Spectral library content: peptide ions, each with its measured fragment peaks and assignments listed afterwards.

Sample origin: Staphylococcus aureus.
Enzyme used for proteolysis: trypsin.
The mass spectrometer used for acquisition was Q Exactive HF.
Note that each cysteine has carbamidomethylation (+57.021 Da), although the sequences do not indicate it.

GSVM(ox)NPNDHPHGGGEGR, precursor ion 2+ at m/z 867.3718
* m=156.077 h=6
* m=175.119 h=5 <y1>
* m=209.103 h=7
* m=226.119 h=16 <b3-H2O>
* m=232.140 h=15 <y2>
* m=235.119 h=5 <internal HP>
* m=244.129 h=7 <b3>
* m=262.085 h=6 <internal M(ox)N>
* m=266.161 h=14
* m=284.172 h=26
* m=327.130 h=8 <internal PND>
* m=355.209 h=15
* m=391.164 h=6 <b4>
* m=443.210 h=5 <y9-H2O++>
* m=464.189 h=6 <internal PNDH>
* m=475.225 h=7 <y5>
* m=484.251 h=9
* m=514.250 h=7
* m=532.247 h=29 <y6>
* m=585.287 h=9
* m=606.764 h=6 <y12-NH3++>
* m=615.274 h=30 <y12++>
* m=669.306 h=16 <y7>
* m=672.293 h=7 <y13++>
* m=694.352 h=13
* m=722.348 h=16
* m=740.356 h=12
* m=765.393 h=8
* m=766.359 h=100 <y8>
* m=826.372 h=5
* m=826.865 h=13
* m=835.375 h=23 <precursor-CH4SO++>
* m=850.445 h=11
* m=859.364 h=6
* m=885.406 h=6 <y9-H2O>
* m=903.418 h=43 <y9>
* m=1018.444 h=6 <y10>
* m=1212.519 h=6 <y12-NH3>
* m=1229.542 h=31 <y12>
* m=1343.586 h=7 <y13>
Probability correct: 99%

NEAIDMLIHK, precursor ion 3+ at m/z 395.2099
* m=84.045 h=11 <immonium E-H2O>
* m=84.081 h=14 <immonium K-NH3>
* m=86.097 h=100 <immonium L/I>
* m=87.056 h=16 <a1>
* m=88.040 h=7 <immonium D>
* m=102.055 h=14 <immonium E>
* m=104.053 h=22 <immonium M>
* m=110.072 h=48 <immonium H>
* m=120.081 h=22
* m=129.102 h=14 <y1-H2O>
* m=130.086 h=10 <y1-NH3>
* m=147.113 h=12 <y1>
* m=156.077 h=16
* m=157.061 h=7
* m=157.134 h=27
* m=166.061 h=10
* m=171.076 h=16
* m=187.090 h=7
* m=199.071 h=8
* m=216.098 h=12 <a2>
* m=219.080 h=13 <internal DM-CO>
* m=233.165 h=8
* m=234.124 h=7
* m=234.168 h=18
* m=235.072 h=9
* m=244.093 h=12 <b2>
* m=247.075 h=11 <internal DM>
* m=251.150 h=25 <internal IH>
* m=256.093 h=9
* m=266.161 h=27 <y2-H2O>
* m=281.077 h=18
* m=284.172 h=44 <y2>
* m=324.155 h=8
* m=360.159 h=10 <internal IDM>
* m=364.234 h=7 <internal LIH>
* m=397.256 h=18 <y3>
* m=439.182 h=7
* m=509.188 h=11
* m=510.340 h=16 <y4>
* m=756.407 h=11 <y6>
Probability correct: 99%

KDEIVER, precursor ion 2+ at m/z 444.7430
* m=70.066 h=10
* m=72.082 h=26 <immonium V>
* m=73.048 h=38
* m=84.045 h=12 <immonium E-H2O>
* m=84.081 h=100 <immonium K-NH3>
* m=86.097 h=45 <immonium L/I>
* m=91.058 h=29
* m=101.072 h=8
* m=104.053 h=30
* m=110.072 h=5
* m=112.088 h=7 <immonium R-NH3>
* m=116.071 h=8
* m=129.103 h=37
* m=147.113 h=9
* m=149.045 h=27
* m=158.093 h=11 <y1-NH3>
* m=167.056 h=24
* m=172.116 h=32
* m=173.129 h=17
* m=175.119 h=45 <y1>
* m=185.165 h=5
* m=201.124 h=5
* m=217.137 h=47
* m=225.043 h=13
* m=226.119 h=5 <b2-H2O>
* m=234.109 h=5
* m=276.167 h=18
* m=314.183 h=7
* m=324.987 h=9
* m=341.018 h=28
* m=342.997 h=7
* m=359.029 h=91
* m=403.231 h=7 <y3>
* m=427.266 h=7
* m=516.243 h=7
* m=516.314 h=8 <y4>
* m=626.291 h=5
* m=644.301 h=24
* m=645.357 h=9 <y5>
* m=760.385 h=13 <y6>
Probability correct: 99%

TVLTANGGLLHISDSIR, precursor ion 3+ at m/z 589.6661
* m=128.107 h=8
* m=129.102 h=22
* m=130.086 h=12
* m=133.043 h=19
* m=136.076 h=14
* m=147.113 h=17
* m=158.093 h=8 <y1-NH3>
* m=173.129 h=100 <a2>
* m=175.119 h=20 <y1>
* m=185.129 h=7
* m=185.165 h=7
* m=187.144 h=9 <internal LT-CO>
* m=197.129 h=12 <internal LT-H2O>
* m=201.124 h=35 <b2>
* m=207.113 h=12
* m=215.139 h=9 <internal LT>
* m=217.097 h=17
* m=229.092 h=8 <internal NGG>
* m=235.108 h=34
* m=246.127 h=17
* m=251.151 h=7 <internal LH>
* m=262.151 h=37
* m=263.103 h=9
* m=319.111 h=7
* m=332.124 h=15
* m=333.177 h=7
* m=375.235 h=21 <y3>
* m=404.196 h=10
* m=414.222 h=10 <y7++>
* m=423.134 h=13
* m=461.217 h=11
* m=503.214 h=7
* m=551.739 h=9
* m=562.265 h=11
* m=577.294 h=24 <y5>
* m=690.378 h=28 <y6>
* m=827.436 h=40 <y7>
* m=940.521 h=20 <y8>
* m=1005.417 h=12
* m=1167.650 h=9 <y11>
Probability correct: 99%

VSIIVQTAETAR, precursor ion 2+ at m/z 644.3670
* m=101.071 h=10 <immonium Q>
* m=110.072 h=18
* m=129.102 h=9
* m=136.076 h=22
* m=143.118 h=10
* m=158.093 h=10 <y1-NH3>
* m=159.113 h=12 <a2>
* m=169.097 h=10 <b2-H2O>
* m=173.129 h=51 <internal SI-CO>
* m=175.119 h=41 <y1>
* m=185.165 h=20 <internal IV-CO>
* m=187.108 h=25 <b2>
* m=197.129 h=8
* m=199.181 h=22 <internal II-CO>
* m=201.124 h=28 <internal SI>
* m=213.160 h=13 <internal IV>
* m=227.175 h=13 <internal II>
* m=228.134 h=10 <internal VQ>
* m=282.181 h=84 <b3-H2O>
* m=300.192 h=26 <b3>
* m=314.207 h=15 <internal SII>
* m=325.187 h=19
* m=347.205 h=19 <y3>
* m=385.281 h=10 <a4>
* m=413.276 h=12 <b4>
* m=472.194 h=11
* m=476.246 h=11 <y4>
* m=547.283 h=21 <y5>
* m=571.262 h=11
* m=648.332 h=45 <y6>
* m=729.408 h=31
* m=733.359 h=18
* m=758.379 h=13 <y7-H2O>
* m=759.366 h=16 <y7-NH3>
* m=776.390 h=69 <y7>
* m=830.401 h=14
* m=831.418 h=10
* m=875.458 h=100 <y8>
* m=988.542 h=43 <y9>
* m=1088.552 h=10
Probability correct: 99%

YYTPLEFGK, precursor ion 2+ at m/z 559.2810
* m=84.045 h=4 <immonium E-H2O>
* m=84.081 h=6 <immonium K-NH3>
* m=86.097 h=10 <immonium L/I>
* m=91.055 h=6
* m=104.053 h=2
* m=110.072 h=4
* m=119.049 h=5
* m=120.081 h=5 <immonium F>
* m=129.102 h=8 <y1-H2O>
* m=130.086 h=4 <y1-NH3>
* m=136.076 h=100 <immonium Y>
* m=147.113 h=6 <y1>
* m=156.077 h=3
* m=157.097 h=2
* m=171.113 h=3 <internal TP-CO>
* m=175.119 h=2
* m=181.097 h=2 <internal TP-H2O>
* m=183.149 h=8 <internal PL-CO>
* m=186.124 h=3 <y2-H2O>
* m=199.108 h=2 <internal TP>
* m=204.134 h=9 <y2>
* m=211.144 h=8 <internal PL>
* m=229.118 h=2
* m=243.134 h=2 <internal LE>
* m=265.118 h=3 <internal YT>
* m=294.181 h=3 <internal TPL-H2O>
* m=299.139 h=39 <a2>
* m=312.192 h=3 <internal TPL>
* m=327.134 h=7 <b2>
* m=340.187 h=12 <internal PLE>
* m=345.695 h=3 <y6++>
* m=351.203 h=17 <y3>
* m=441.234 h=5 <internal TPLE>
* m=459.260 h=2
* m=462.235 h=6 <y4-H2O>
* m=480.245 h=8 <y4>
* m=487.255 h=3 <internal PLEF>
* m=593.329 h=5 <y5>
* m=690.382 h=11 <y6>
* m=791.430 h=4 <y7>
Probability correct: 99%